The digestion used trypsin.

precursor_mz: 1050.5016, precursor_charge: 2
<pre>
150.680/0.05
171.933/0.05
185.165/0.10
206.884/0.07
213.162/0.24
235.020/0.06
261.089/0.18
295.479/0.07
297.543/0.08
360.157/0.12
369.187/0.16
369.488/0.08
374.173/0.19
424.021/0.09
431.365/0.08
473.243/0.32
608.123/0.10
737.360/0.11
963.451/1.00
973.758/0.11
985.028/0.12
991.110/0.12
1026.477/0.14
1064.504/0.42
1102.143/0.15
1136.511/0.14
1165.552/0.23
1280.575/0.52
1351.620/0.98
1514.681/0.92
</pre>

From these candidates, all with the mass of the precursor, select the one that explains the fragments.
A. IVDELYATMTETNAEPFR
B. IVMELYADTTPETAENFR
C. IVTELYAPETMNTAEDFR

IVMELYADTTPETAENFR, choice B. Matched b and y ions per candidate: 3 for A, 9 for B and 1 for C.

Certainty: 0.99
Fragment matches:
- 185.165: a2
- 213.162: b2
- 261.089: int(ME)
- 360.157: int(VME)
- 374.173: int(MEL)
- 473.243: b4
- 737.360: y6
- 963.451: y8
- 1064.504: y9
- 1165.552: y10
- 1280.575: y11
- 1351.620: y12
- 1514.681: y13